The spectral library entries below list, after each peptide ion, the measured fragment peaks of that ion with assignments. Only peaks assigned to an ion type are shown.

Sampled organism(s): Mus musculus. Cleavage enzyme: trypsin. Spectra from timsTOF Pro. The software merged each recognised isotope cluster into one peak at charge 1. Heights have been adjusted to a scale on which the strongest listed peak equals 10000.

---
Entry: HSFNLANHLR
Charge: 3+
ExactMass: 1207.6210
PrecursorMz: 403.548
data:
- mz: 225.0975
  intensity: 1213
  label: "b2"
- mz: 235.1057
  intensity: 356
  label: "int(SF)"
- mz: 252.1082
  intensity: 698
  label: "int(NH)"
- mz: 349.1499
  intensity: 1046
  label: "int(SFN)"
- mz: 354.1563
  intensity: 496
  label: "b3-H2O"
- mz: 365.1935
  intensity: 486
  label: "int(NHL)"
- mz: 372.1653
  intensity: 1763
  label: "b3"
- mz: 408.2337
  intensity: 969
  label: "y3-NH3"
- mz: 425.2590
  intensity: 3169
  label: "y3"
- mz: 458.2143
  intensity: 1813
  label: "a4"
- mz: 462.2304
  intensity: 409
  label: "int(SFNL)"
- mz: 468.1985
  intensity: 1520
  label: "b4-H2O"
- mz: 469.1827
  intensity: 893
  label: "b4-NH3"
- mz: 486.2073
  intensity: 9419
  label: "b4"
- mz: 522.2748
  intensity: 2878
  label: "y4-NH3"
- mz: 539.3036
  intensity: 10000
  label: "y4"
- mz: 571.2958
  intensity: 1121
  label: "a5"
- mz: 593.3138
  intensity: 3408
  label: "y5-NH3"
- mz: 599.2926
  intensity: 2451
  label: "b5"
- mz: 610.3399
  intensity: 8765
  label: "y5"
- mz: 652.3138
  intensity: 368
  label: "b6-H2O"
- mz: 670.3301
  intensity: 989
  label: "b6"
- mz: 706.4004
  intensity: 715
  label: "y6-NH3"
- mz: 723.4222
  intensity: 2078
  label: "y6"
- mz: 784.3685
  intensity: 1073
  label: "b7"
- mz: 820.4412
  intensity: 1331
  label: "y7-NH3"
- mz: 837.4662
  intensity: 1840
  label: "y7"
Conf.: 99%